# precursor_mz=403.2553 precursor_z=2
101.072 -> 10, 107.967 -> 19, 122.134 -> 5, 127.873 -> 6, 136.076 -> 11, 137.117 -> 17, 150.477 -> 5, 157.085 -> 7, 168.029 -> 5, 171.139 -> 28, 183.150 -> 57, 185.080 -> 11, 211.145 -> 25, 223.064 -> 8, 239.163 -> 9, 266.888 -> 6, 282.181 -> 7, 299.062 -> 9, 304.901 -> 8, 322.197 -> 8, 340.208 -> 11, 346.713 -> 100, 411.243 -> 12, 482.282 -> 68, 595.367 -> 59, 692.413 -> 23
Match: LPLAAQGK(+8) - near certain
Molecular formula: C30[13C]6H64N8[15N]2O10
Calculated monoisotopic mass: 804.4949 Da
Mass error: +1.4 ppm
Bond coverage: 5 of 7
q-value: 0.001
Protein: Ubiquitin-protein ligase E3A (UBE3A, Q05086)
Protein positions: 316-323
Observed mass: 804.496 Da
Order not fixed by the main ion series: Q6-K8
Assignments: 340.208: y3; 411.243: y4; 482.282: y5; 595.367: y6; 692.413: y7; 346.713: y7(2+); 211.145: b2; 137.117: y1-H2O; 322.197: y3-H2O; 183.150: a2; 282.181: internal PLA; 101.072: Q immonium

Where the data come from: Organism: Homo sapiens. Sample conditions: strain: SNU-5; material: cells; health: stomach cancer; fraction: fraction 7. For digestion, trypsin was used. Acquisition details: instrument Q Exactive, fragmentation HCD.